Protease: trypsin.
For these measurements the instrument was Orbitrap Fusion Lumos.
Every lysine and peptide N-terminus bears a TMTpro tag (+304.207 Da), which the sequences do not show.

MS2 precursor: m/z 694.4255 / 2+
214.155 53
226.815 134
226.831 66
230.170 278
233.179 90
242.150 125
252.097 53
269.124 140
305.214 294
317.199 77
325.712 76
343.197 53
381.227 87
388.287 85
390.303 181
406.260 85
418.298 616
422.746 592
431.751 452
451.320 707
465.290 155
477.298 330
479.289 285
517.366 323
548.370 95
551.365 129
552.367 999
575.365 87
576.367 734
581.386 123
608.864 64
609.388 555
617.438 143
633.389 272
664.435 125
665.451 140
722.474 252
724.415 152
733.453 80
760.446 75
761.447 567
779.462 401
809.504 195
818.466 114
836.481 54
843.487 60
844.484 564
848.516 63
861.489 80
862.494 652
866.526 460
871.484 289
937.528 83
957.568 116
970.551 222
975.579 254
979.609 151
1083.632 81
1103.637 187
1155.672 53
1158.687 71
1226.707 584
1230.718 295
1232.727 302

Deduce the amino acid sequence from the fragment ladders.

The 2+ precursor ion, m/z 694.4255, has neutral mass 1386.836 Da.

y-ion series, C-terminus onward, starting at 19.018 (water plus a proton):
y1 451.320: +432.302 = K(+304.21)
y2 552.367: +101.047 = T
y3 609.388: +57.021 = G
y4 724.415: +115.027 = D
y5 871.484: +147.069 = F
y6 970.551: +99.067 = V
Taking the last y ion from MH+ leaves 417.29 = L/I with the terminal +304.21

The b ions, taken from the N-terminus, build up from a proton (1.007):
b1 418.298: +417.291 = L/I with the terminal +304.21
b2 517.366: +99.068 = V
b3 664.435: +147.069 = F
b4 779.462: +115.027 = D
b5 836.481: +57.019 = G
b6 937.528: +101.047 = T
Gap between the last b ion and the whole peptide (MH+, less water): 432.31 = K(+304.21)

Match: LVFDGTK, calculated mass 1386.837 Da. These steps cannot tell L from I.

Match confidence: high
Assignments:
cleaved tag: 305.214
a(1): 390.303
b(1): 418.298
y(1): 451.320
b(2): 517.366
y(2): 552.367
y(3): 609.388
b(3): 664.435
y(4): 724.415
b(4)-H2O: 761.447
b(4): 779.462
b(5)-H2O: 818.466
b(5): 836.481
y(5): 871.484
b(6): 937.528
y(6): 970.551